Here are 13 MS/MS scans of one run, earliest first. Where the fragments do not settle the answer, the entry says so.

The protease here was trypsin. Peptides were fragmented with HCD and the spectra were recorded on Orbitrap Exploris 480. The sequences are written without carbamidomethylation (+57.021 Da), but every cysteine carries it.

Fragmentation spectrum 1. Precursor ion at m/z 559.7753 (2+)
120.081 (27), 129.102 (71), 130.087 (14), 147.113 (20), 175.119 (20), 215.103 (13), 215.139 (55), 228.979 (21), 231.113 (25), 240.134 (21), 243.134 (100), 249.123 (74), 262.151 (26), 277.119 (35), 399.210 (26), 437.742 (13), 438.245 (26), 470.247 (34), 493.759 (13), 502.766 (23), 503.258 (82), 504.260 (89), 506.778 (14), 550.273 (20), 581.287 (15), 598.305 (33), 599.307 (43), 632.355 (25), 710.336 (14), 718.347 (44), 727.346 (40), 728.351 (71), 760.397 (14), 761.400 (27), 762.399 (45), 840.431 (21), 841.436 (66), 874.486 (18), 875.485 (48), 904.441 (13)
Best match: VDSVGNADSVR, good
Measured neutral mass: 1117.536 Da
Order not fixed by the main ion series: V1-D2, S3-V4, G5-V10
Explained peaks: y7 = 718.347, y1 = 175.119, b2 = 215.103, y9 = 904.441

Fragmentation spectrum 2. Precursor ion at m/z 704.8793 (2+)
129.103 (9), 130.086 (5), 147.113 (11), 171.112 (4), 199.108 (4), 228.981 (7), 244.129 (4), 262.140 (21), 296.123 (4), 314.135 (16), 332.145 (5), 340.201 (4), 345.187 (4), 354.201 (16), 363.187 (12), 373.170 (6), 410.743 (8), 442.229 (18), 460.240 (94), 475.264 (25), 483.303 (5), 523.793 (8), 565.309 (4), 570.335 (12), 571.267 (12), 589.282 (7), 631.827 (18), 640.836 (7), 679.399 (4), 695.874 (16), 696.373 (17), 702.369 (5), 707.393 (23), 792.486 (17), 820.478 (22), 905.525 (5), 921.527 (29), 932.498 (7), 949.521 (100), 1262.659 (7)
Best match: RVNISHLEPTDK, firm
Measured neutral mass: 1407.744 Da
Order not fixed by the main ion series: R1-I4
Explained peaks: b8 = 949.521, y4 = 460.240, a8 = 921.527, b8 2+ = 475.264, b6 = 707.393, b7 = 820.478, y2 = 262.140, b11 2+ = 631.827, y4-H2O = 442.229, prec-NH3 2+ = 696.373, a7 = 792.486, int. PTD = 314.135, b6 2+ = 354.201, prec-H2O 2+ = 695.874, b5 = 570.335, y5-H2O = 571.267, y3 = 363.187, y1 = 147.113, y1-H2O = 129.103, b7 2+ = 410.743, b9 2+ = 523.793, b11 = 1262.659, y5 = 589.282, b8-NH3 = 932.498, y1-NH3 = 130.086, y6 = 702.369, b4 = 483.303, b10-H2O 2+ = 565.309, int. PTD-H2O = 296.123, int. PT-CO = 171.112, int. PT = 199.108, a6 = 679.399, y2-H2O = 244.129

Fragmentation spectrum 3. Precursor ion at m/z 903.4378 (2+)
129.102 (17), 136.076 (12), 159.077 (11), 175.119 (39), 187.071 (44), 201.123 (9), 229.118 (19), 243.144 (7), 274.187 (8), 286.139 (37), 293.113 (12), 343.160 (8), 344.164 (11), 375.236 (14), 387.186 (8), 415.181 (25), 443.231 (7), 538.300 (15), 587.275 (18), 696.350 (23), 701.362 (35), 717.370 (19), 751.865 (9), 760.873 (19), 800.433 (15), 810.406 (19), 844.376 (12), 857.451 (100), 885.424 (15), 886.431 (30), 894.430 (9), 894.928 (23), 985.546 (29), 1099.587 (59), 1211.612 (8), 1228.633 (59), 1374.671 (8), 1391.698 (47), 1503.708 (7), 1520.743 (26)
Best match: GEVEYENKGVYYTVR, firm
Measured neutral mass: 1804.861 Da
Order not fixed by the main ion series: G1-E2
Explained peaks: y7 = 857.451, y10 = 1228.633, y9 = 1099.587, y11 = 1391.698, b2 = 187.071, y1 = 175.119, b3 = 286.139, y5 = 701.362, y8 = 985.546, y12 = 1520.743, b4 = 415.181, y11 2+ = 696.350, prec-NH3 2+ = 894.928, int. EV = 229.118, y12 2+ = 760.873, y13 2+ = 810.406, y6 = 800.433, y4 = 538.300, y3 = 375.236, int. EY = 293.113, imm. Y = 136.076, a2 = 159.077, int. TV = 201.123, prec-H2O 2+ = 894.430, y12-H2O 2+ = 751.865, y11-NH3 = 1374.671, y10-NH3 = 1211.612, y2 = 274.187, a4 = 387.186, y12-NH3 = 1503.708, int. NK = 243.144

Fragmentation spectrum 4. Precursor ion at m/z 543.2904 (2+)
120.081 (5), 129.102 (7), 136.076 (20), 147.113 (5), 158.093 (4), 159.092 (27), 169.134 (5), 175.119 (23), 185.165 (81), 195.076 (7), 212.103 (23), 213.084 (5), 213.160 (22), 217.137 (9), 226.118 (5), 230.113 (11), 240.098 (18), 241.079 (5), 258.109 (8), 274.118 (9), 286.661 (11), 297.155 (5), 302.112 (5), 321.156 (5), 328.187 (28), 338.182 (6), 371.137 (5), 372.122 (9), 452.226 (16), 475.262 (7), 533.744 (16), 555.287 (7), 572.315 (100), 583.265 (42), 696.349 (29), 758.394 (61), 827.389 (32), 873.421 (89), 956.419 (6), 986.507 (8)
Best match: VIDWPQATR, firm
Measured neutral mass: 1084.566 Da
Order not fixed by the main ion series: Q6-T8
Explained peaks: y5 = 572.315, y7 = 873.421, a2 = 185.165, y6 = 758.394, b3 = 328.187, imm. W = 159.092, y1 = 175.119, b2 = 213.160, y5 2+ = 286.661, int. DW-CO = 274.118, y8 = 986.507, y5-NH3 = 555.287, y4 = 475.262, int. PQ = 226.118, int. DW = 302.112, int. PQA = 297.155, y1-NH3 = 158.093

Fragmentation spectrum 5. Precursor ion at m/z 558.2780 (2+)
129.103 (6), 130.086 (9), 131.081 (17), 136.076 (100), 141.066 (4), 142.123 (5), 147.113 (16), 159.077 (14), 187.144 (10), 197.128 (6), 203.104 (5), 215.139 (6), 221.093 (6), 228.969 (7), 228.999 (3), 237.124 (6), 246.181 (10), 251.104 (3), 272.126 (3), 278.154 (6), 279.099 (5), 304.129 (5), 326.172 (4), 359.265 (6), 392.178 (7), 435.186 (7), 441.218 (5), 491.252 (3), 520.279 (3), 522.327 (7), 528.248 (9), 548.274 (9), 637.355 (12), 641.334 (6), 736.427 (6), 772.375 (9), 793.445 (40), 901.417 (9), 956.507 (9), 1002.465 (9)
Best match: LTEMISYMK, firm
Measured neutral mass: 1114.541 Da
Order not fixed by the main ion series: none
Explained peaks: imm. Y = 136.076, y1 = 147.113, a2 = 187.144, y1-NH3 = 130.086, y4 = 528.248, y8 = 1002.465, y7 = 901.417, y6 = 772.375, y1-H2O = 129.103, b2-H2O = 197.128, y2 = 278.154, y5 = 641.334, b2 = 215.139, y3 = 441.218, b3-H2O = 326.172, int. SY = 251.104

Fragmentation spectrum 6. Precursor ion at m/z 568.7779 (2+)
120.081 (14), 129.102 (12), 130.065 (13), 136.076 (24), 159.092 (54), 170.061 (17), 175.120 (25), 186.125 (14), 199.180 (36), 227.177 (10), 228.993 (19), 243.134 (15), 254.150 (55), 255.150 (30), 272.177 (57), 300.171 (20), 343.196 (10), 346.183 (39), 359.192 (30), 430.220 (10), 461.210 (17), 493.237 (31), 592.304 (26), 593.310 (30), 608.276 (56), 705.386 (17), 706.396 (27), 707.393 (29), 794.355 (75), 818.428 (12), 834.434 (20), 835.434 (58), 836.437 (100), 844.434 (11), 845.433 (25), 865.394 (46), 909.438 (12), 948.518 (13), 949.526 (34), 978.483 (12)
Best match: GTLAWFDGNR, firm
Measured neutral mass: 1135.541 Da
Order not fixed by the main ion series: G1-T2, G8-N9
Explained peaks: y6 = 794.355, y5 = 608.276, b3-H2O = 254.150, imm. W = 159.092, y7 = 865.394, y3 = 346.183, y1 = 175.120, y4 = 461.210, imm. F = 120.081, y8 = 978.483, b4 = 343.196
Probably co-isolated: WLEIVSGSSR/2 at m/z 567.30, with b2 = 300.171, y5 = 493.237, y6 = 592.304, y7 = 705.386, y8 = 834.434

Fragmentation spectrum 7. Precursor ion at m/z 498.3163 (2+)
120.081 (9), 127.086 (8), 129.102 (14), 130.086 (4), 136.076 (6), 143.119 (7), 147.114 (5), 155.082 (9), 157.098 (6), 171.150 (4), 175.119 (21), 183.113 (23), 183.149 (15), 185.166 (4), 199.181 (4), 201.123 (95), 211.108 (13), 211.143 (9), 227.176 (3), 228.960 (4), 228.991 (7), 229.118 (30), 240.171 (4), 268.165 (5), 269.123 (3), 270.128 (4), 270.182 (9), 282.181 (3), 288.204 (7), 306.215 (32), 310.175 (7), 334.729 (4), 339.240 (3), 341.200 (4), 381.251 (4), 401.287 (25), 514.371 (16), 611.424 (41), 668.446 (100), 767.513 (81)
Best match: EVVGPILIR, firm
Measured neutral mass: 994.618 Da
Order not fixed by the main ion series: E1-V2
Explained peaks: y6 = 668.446, a2 = 201.123, y7 = 767.513, y5 = 611.424, y5 2+ = 306.215, b2 = 229.118, y3 = 401.287, y1 = 175.119, y4 = 514.371, int. PI-CO = 183.149, int. VG-CO = 129.102, b2-H2O = 211.108, int. GP = 155.082, int. PI = 211.143, int. GP-CO = 127.086, b3-H2O = 310.175, y2 = 288.204, int. VG = 157.098, int. GPI = 268.165, y6 2+ = 334.729, int. IL-CO = 199.181, int. GPIL = 381.251, int. IL = 227.176

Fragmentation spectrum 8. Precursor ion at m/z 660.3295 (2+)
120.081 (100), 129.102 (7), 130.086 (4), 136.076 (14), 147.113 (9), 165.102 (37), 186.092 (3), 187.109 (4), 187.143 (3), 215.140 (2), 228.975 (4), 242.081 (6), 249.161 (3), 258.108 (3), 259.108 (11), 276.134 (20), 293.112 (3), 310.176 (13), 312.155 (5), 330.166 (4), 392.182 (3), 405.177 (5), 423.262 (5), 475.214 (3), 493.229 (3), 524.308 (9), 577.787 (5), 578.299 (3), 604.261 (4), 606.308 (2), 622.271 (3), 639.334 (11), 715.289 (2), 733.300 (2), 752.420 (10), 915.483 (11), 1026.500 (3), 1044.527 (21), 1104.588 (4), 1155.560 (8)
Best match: FQEYLDTLYK, firm
Measured neutral mass: 1318.644 Da
Order not fixed by the main ion series: F1-Q2
Explained peaks: imm. F = 120.081, y8 = 1044.527, b2 = 276.134, imm. Y = 136.076, y2 = 310.176, y7 = 915.483, y5 = 639.334, b2-NH3 = 259.108, y6 = 752.420, y4 = 524.308, y1 = 147.113, y9-NH3 = 1155.560, y1-H2O = 129.102, y9-H2O 2+ = 577.787, b3 = 405.177, y3 = 423.262, int. LDT-H2O = 312.155, int. LDT = 330.166, y1-NH3 = 130.086, int. YLDT = 493.229, int. QE = 258.108, int. TL-CO = 187.143, int. YLD = 392.182, int. EY = 293.112, int. TL = 215.140

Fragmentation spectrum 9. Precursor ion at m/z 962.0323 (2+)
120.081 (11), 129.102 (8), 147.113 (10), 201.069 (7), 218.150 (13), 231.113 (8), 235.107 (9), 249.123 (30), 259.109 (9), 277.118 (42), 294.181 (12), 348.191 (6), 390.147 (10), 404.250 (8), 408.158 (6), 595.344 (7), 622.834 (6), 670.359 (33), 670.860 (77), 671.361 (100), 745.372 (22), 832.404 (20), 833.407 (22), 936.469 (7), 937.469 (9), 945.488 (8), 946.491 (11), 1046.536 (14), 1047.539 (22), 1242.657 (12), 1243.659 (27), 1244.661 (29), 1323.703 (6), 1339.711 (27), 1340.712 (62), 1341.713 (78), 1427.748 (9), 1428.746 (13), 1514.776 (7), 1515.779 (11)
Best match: YALLSVSADKPITFNVGK, tentative
Measured neutral mass: 1922.050 Da
Explained peaks: imm. F = 120.081, y1 = 147.113, b2 = 235.107, y1-H2O = 129.102, b3 = 348.191
Probably co-isolated: EFMSSPPVTLSPEDSVAK/2 at m/z 960.97, with y2 = 218.150, b2 = 277.118, y4 = 404.250, b3 = 408.158, y7 = 745.372, y8 = 832.404, y9 = 945.488, y10 = 1046.536, y12 = 1242.657, y13 = 1339.711

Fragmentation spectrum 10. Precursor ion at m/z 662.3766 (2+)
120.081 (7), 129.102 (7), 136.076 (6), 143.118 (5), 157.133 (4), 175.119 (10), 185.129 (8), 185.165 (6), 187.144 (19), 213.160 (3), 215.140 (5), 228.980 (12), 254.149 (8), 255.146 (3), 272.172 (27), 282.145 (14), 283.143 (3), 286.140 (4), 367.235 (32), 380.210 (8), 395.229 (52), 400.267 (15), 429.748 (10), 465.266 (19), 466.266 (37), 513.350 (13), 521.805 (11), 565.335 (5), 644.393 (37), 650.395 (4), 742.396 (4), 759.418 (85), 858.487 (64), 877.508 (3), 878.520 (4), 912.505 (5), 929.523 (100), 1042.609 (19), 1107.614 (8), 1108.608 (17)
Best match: [Gln->pyro-Glu]-QAVIAVDMIKPR, firm
Measured neutral mass: 1322.739 Da
Order not fixed by the main ion series: Q1-V3
Explained peaks: y8 = 929.523, y6 = 759.418, y7 = 858.487, b4 = 395.229, b5 = 466.266, y5 = 644.393, a4 = 367.235, y2 = 272.172, y8 2+ = 465.266, y9 = 1042.609, y3 = 400.267, b3 = 282.145, y4 = 513.350, y9 2+ = 521.805, y7 2+ = 429.748, y1 = 175.119, a3 = 254.149, int. IA = 185.129, y6 2+ = 380.210, int. VI-CO = 185.165, y8-NH3 = 912.505, b6 = 565.335, int. AVD = 286.140, y6-NH3 = 742.396, int. IA-CO = 157.133, y2-NH3 = 255.146, int. VI = 213.160

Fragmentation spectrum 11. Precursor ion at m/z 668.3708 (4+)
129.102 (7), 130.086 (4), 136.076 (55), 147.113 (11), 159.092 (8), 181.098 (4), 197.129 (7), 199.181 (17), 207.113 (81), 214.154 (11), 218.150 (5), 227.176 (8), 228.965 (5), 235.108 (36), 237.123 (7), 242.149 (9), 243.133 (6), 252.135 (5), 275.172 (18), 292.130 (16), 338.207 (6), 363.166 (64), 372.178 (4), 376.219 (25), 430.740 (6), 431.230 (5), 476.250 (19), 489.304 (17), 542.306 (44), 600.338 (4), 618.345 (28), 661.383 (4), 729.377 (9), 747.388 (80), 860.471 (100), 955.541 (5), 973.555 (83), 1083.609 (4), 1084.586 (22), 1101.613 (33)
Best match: LLTYWAATLAEKNHNLAVTAASLAK, tentative
Measured neutral mass: 2669.454 Da
Explained peaks: imm. Y = 136.076, a2 = 199.181, y5 = 489.304, y1 = 147.113, imm. W = 159.092, b2 = 227.176, y1-H2O = 129.102, y2 = 218.150, y1-NH3 = 130.086, y7 = 661.383

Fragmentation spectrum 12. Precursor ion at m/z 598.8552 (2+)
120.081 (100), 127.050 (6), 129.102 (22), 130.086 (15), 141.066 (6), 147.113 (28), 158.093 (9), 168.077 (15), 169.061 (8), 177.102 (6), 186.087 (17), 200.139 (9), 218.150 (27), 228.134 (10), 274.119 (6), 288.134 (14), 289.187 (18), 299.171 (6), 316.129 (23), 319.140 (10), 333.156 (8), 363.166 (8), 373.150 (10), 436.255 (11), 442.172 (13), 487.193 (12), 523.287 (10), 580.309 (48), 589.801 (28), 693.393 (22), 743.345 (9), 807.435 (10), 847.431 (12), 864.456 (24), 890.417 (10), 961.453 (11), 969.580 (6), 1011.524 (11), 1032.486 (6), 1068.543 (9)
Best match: VQALWPLLEK, good
Measured neutral mass: 1195.696 Da
Order not fixed by the main ion series: V1-Q2, L4-E9
Explained peaks: y1 = 147.113, y1-H2O = 129.102, y1-NH3 = 130.086, b2 = 228.134, a2 = 200.139, b3 = 299.171, y8 = 969.580

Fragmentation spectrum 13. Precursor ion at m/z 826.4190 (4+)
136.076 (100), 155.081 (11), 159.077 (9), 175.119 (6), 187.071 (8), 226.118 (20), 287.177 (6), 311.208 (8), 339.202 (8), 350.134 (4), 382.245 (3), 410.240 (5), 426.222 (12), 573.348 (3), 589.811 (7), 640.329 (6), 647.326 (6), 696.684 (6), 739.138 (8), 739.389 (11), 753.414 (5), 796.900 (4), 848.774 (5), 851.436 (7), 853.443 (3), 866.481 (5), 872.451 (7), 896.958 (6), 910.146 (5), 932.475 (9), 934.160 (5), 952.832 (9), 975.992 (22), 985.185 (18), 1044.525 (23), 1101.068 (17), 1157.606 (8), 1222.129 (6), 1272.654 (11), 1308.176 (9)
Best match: DAYPGALATEILHSASLALDDIVDYDEIRR, firm
Measured neutral mass: 3301.647 Da
Order not fixed by the main ion series: D1-A2, G5-A6, A18-D20, I22-D24, Y25-D26, E27-R29
Explained peaks: imm. Y = 136.076, y18 2+ = 1044.525, y17 2+ = 975.992, int. PGA = 226.118, y27 3+ = 985.185, y19 2+ = 1101.068, y6 2+ = 426.222, y22 2+ = 1272.654, y27 4+ iso1 = 739.389, int. PG = 155.081, y26 3+ = 952.832, y23 2+ = 1308.176, y16 2+ = 932.475, a2 = 159.077, y20 2+ = 1157.606, y27 4+ = 739.138, int. PGAL = 339.202, b2 = 187.071, y23 3+ = 872.451, y6 = 851.436, y9 2+ = 589.811, y15 2+ = 896.958, y18 3+ = 696.684, y1 = 175.119, y21 2+ = 1222.129, y4 2+ = 287.177, y10 2+ = 647.326, int. PGALA = 410.240, y24 3+ = 910.146, y22 3+ = 848.774, y13 2+ = 796.900, b3 = 350.134, y4 = 573.348, y14 2+ = 853.443